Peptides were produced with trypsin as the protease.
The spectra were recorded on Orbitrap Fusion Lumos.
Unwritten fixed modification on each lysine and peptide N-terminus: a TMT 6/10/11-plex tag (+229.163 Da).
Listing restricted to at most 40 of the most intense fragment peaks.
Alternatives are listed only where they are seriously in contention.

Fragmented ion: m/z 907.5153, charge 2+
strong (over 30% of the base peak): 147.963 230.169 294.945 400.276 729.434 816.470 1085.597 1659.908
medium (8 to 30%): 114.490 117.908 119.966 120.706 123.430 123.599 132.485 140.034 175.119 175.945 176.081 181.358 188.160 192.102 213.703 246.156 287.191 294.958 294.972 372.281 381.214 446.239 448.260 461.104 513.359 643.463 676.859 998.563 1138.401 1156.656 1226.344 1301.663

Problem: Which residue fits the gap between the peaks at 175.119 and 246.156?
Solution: Difference 71.037, in line with alanine (A) (residue mass 71.037).

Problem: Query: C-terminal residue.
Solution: R (arginine).

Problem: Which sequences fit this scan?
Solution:
#1 GLLTDSPAATVLAEAR [99%]

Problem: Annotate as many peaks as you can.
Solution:
ion	m/z
y1	175.12
y2	246.16
y4	446.24
y10	998.56
y11	1085.60
y13	1301.66
b1	287.19
b2	400.28
b3	513.36
b5	729.43
b6	816.47
a2	372.28
intact tag	230.17

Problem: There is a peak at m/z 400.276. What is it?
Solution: Peak m/z 400.276 -> b2: the first 2 residues (GL), charge 1+.

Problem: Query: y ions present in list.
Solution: y1, y2, y4, y10, y11 and y13.

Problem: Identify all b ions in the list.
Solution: b1, b2, b3, b5 and b6.